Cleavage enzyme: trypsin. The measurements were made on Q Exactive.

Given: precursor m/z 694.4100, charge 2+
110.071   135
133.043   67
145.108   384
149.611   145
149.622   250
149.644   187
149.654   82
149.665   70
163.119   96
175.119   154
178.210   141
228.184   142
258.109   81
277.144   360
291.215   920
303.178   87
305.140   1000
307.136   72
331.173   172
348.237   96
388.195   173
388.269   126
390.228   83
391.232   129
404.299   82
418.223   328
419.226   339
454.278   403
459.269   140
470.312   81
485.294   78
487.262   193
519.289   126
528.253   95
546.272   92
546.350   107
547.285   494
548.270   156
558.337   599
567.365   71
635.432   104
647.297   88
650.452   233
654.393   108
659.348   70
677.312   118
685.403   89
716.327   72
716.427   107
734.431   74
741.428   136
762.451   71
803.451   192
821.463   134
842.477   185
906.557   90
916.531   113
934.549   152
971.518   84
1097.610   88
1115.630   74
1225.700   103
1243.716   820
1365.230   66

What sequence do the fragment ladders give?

The neutral mass is 1386.805 Da for the 2+ precursor at m/z 694.4100.

y series | from C-terminus | start H2O + H+ (19.018):
y1 291.215: +272.197 = K(+144.10)
y2 454.278: +163.063 = Y
y3 567.365: +113.087 = L/I
y4 654.393: +87.028 = S
y5 741.428: +87.035 = S
y6 842.477: +101.049 = T
y7 971.518: +129.041 = E
Taking the last y ion from MH+ leaves 416.29 = K(+144.10) with the terminal +144.10

b ladder (N-terminus first), start = proton (1.007):
b2 546.350: +545.343 = tentatively E + K(+144.10), after taking off the terminal +144.10, order unknown
b4 734.431: +188.081 = tentatively G + M, or S + T, order unknown
b5 821.463: +87.032 = S
b6 934.549: +113.086 = L/I
b7 1097.610: +163.061 = Y
The gap from the last b ion to the whole peptide (MH+, less water) is 272.19, which corresponds to K(+144.10)

Peptide match (itraq4)-K(itraq4)ETSSLYK(itraq4); calc. mass 1386.808 Da. Telling L from I takes more than these masses.

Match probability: 99%
Fragment annotation:
| m/z | ion |
|---|---|
| 145.11 | cleaved tag |
| 291.22 | y1 |
| 454.28 | y2 |
| 546.35 | b2 |
| 567.37 | y3 |
| 654.39 | y4 |
| 685.40 | precursor-H2O++ |
| 734.43 | b4 |
| 741.43 | y5 |
| 803.45 | b5-H2O |
| 821.46 | b5 |
| 842.48 | y6 |
| 906.56 | a6 |
| 916.53 | b6-H2O |
| 934.55 | b6 |
| 971.52 | y7 |
| 1097.61 | b7 |